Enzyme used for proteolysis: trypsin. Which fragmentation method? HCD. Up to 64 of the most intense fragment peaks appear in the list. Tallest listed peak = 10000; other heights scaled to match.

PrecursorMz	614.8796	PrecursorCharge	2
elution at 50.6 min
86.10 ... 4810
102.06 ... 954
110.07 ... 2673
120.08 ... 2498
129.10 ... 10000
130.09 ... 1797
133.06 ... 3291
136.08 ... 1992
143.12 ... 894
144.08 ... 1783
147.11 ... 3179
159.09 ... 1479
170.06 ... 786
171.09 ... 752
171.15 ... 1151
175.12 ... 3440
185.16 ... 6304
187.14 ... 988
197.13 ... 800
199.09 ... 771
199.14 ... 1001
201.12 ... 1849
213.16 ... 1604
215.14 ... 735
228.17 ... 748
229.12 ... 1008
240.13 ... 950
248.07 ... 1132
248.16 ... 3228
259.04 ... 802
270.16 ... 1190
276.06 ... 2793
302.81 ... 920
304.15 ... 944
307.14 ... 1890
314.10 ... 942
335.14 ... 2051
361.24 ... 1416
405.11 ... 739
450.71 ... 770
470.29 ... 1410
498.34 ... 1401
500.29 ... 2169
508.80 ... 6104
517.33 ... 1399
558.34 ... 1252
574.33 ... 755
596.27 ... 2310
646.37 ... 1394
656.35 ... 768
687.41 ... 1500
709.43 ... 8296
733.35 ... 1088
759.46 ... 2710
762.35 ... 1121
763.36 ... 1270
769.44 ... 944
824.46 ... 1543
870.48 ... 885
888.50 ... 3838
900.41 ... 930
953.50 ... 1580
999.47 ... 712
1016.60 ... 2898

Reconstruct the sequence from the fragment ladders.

The uncharged mass of the precursor at m/z 614.8796 (2+) is 1227.745 Da.

In the y series, reading runs from the C-terminus and begins at water plus a proton (19.018):
y1 147.11: +128.09 = K
y2 248.16: +101.05 = T
y3 361.24: +113.08 = L/I
y? 517.33: +156.09 = a gap, perhaps R, or G + V
y? 646.37: +129.04 = E
y? 759.46: +113.09 = L/I
y? 888.50: +129.04 = E
y? 1016.60: +128.10 = K
Gap from the last y ion to MH+: 212.15 = a gap, perhaps L/I + V

b ions read from the N-terminal end; the starting point is a proton (1.007):
b2 213.16: +212.15 = a gap, perhaps L/I + V
b4 470.29: +257.13 = a gap, perhaps A + W, or E + K, or R + T
b? 769.44: +299.15 = a gap, perhaps L/I + W

The complement of y 517.33 lies 57.01 from b 769.44: G
The complement of y 361.24 lies 99.08 from b 769.44: V

That gives {212.15}KELEGVLTK; these steps do not settle the rest. Read L as L or I.

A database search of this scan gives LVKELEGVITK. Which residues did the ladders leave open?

LV accounts for the 212.15 gap (calc. 212.152).
The peptide's calculated mass is 1227.744 Da.

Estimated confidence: 0.99
Peak identities: 147.11 is y1, 248.16 is y2, 361.24 is y3, 517.33 is y5, 646.37 is y6, 759.46 is y7, 888.50 is y8, 1016.60 is y9, 508.80 is y9++, 558.34 is y10++, 213.16 is b2, 470.29 is b4, 769.44 is b7, 129.10 is y1-H2O, 130.09 is y1-NH3, 870.48 is y8-H2O, 500.29 is y9-NH3++, 185.16 is a2, 86.10 is imm L/I, 102.06 is imm E
Apparently also in the isolation window: DC(+57.02)EDPNPLIR, charge 2, m/z 614.79; its peaks: 175.12 is y1, 276.06 is b2, 405.11 is b3, 498.34 is y4, 709.43 is y6, 824.46 is y7, 953.50 is y8